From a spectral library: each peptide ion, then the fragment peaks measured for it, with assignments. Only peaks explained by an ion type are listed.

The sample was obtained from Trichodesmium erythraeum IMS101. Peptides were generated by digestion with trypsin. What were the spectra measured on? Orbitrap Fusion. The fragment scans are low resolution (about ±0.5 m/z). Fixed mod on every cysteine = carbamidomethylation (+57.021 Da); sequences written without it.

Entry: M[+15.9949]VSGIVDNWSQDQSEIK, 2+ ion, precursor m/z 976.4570
mz=219.1 int=100.0 a2
mz=230.0 int=29.8 b2-NH3
mz=247.1 int=98.1 b2
mz=334.1 int=55.9 b3
mz=476.2 int=58.9 y4
mz=504.2 int=40.1 b5
mz=585.3 int=35.8 b6-H2O
mz=603.3 int=33.0 b6
mz=719.4 int=49.8 y6
mz=847.3 int=45.7 y7
mz=934.4 int=68.3 y8
mz=1349.6 int=30.8 y11
mz=1350.5 int=24.6 y11 isotope
mz=1448.6 int=47.8 y12
mz=1449.6 int=52.1 y12 isotope
ID confidence: almost certain, 99%

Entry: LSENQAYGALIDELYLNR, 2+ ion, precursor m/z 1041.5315
mz=175.1 int=23.9 y1
mz=289.1 int=16.9 y2
mz=330.1 int=16.4 b3
mz=402.2 int=16.4 y3
mz=426.1 int=27.2 b4-H2O
mz=427.2 int=30.1 b4-NH3
mz=444.2 int=19.9 b4
mz=555.3 int=25.3 b5-NH3
mz=565.2 int=17.4 y4
mz=678.3 int=29.9 y5
mz=790.4 int=15.9 y6-NH3
mz=807.4 int=100.0 y6
mz=808.4 int=63.9 y6 isotope
mz=917.4 int=17.1 b9-NH3
mz=922.4 int=37.9 y7
mz=923.4 int=27.2 y7 isotope
mz=1035.4 int=40.3 y8
mz=1148.6 int=48.0 y9
mz=1276.6 int=97.5 y11
mz=1277.7 int=70.4 y11 isotope
mz=1439.7 int=74.0 y12
mz=1510.8 int=47.2 y13
ID confidence: almost certain, 99%